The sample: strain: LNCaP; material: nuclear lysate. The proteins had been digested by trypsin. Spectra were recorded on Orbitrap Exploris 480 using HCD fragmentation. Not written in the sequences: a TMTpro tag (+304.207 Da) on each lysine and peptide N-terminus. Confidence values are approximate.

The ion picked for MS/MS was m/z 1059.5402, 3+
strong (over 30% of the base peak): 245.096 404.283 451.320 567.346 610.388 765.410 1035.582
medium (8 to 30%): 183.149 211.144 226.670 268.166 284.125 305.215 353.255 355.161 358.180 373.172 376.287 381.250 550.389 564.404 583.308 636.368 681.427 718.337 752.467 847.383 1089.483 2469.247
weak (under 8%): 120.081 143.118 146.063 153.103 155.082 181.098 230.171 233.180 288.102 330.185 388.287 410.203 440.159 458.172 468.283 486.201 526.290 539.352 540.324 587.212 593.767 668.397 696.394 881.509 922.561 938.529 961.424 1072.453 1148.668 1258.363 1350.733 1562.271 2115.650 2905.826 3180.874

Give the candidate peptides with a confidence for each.
* VYC[Trioxidation]ENQPM[Oxidation]LPIGLSDIPGEAMVK (confidence 90%)

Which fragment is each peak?
155.082 (internal PG), 183.149 (internal LP-CO), 211.144 (internal LP), 245.096 (internal PM[Oxidation]), 268.166 (internal PIG), 284.125 (internal PGE), 305.215 (whole tag), 355.161 (internal PGEA), 358.180 (internal PM[Oxidation]L), 373.172 (internal GLSD), 376.287 (a1), 381.250 (internal LPIG), 404.283 (b1), 451.320 (y1), 468.283 (internal PIGLS), 486.201 (internal PGEAM), 539.352 (a2), 550.389 (y2), 567.346 (b2), 583.308 (internal PIGLSD), 681.427 (y3), 718.337 (b3), 752.467 (y4), 847.383 (b4), 881.509 (y5), 938.529 (y6), 961.424 (b5), 1035.582 (y7), 1072.453 (b6-NH3), 1089.483 (b6), 1148.668 (y8), 1350.733 (y10)

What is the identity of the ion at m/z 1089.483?
The peak at m/z 1089.483 is b6: the first 6 residues (VYCENQ), charge 1+.